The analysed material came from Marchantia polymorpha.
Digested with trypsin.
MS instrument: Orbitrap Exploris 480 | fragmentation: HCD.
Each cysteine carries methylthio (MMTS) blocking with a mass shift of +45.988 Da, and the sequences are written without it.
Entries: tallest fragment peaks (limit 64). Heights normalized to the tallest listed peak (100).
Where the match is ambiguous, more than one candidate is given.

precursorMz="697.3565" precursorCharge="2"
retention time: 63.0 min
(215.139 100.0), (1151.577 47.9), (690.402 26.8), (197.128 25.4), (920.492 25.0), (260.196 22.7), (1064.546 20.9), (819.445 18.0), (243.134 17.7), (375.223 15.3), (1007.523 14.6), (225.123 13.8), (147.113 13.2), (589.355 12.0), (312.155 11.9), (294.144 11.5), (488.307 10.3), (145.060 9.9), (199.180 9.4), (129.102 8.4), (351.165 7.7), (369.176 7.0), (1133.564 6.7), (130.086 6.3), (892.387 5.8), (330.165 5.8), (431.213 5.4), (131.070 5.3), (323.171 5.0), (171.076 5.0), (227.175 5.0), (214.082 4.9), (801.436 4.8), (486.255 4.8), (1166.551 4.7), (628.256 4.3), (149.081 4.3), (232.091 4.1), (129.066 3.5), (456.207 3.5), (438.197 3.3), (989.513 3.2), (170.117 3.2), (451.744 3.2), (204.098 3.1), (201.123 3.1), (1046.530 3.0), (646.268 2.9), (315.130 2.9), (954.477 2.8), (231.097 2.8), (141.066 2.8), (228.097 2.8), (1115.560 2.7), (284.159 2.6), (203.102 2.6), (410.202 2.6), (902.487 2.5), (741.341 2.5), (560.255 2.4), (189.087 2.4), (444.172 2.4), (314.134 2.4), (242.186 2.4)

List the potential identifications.
ELSGSTETTLDLK
Probability correct: 0.99

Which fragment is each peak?
129.102 is y1-18, 130.086 is y1-17, 145.060 is SG internal, 147.113 is y1, 171.076 is ST-18 internal, 189.087 is ST internal, 201.123 is LS internal, 203.102 is TT internal, 214.082 is SGS-18 internal, 215.139 is a2, 225.123 is b2-18, 231.097 is TE internal, 232.091 is SGS internal, 242.186 is y2-18, 243.134 is b2, 260.196 is y2, 312.155 is b3-18, 330.165 is b3, 369.176 is b4-18, 375.223 is y3, 431.213 is TTLD internal, 451.744 is y8-18^2, 456.207 is b5-18, 488.307 is y4, 589.355 is y5, 690.402 is y6, 801.436 is y7-18, 819.445 is y7, 902.487 is y8-18, 920.492 is y8, 989.513 is y9-18, 1007.523 is y9, 1046.530 is y10-18, 1064.546 is y10, 1133.564 is y11-18, 1151.577 is y11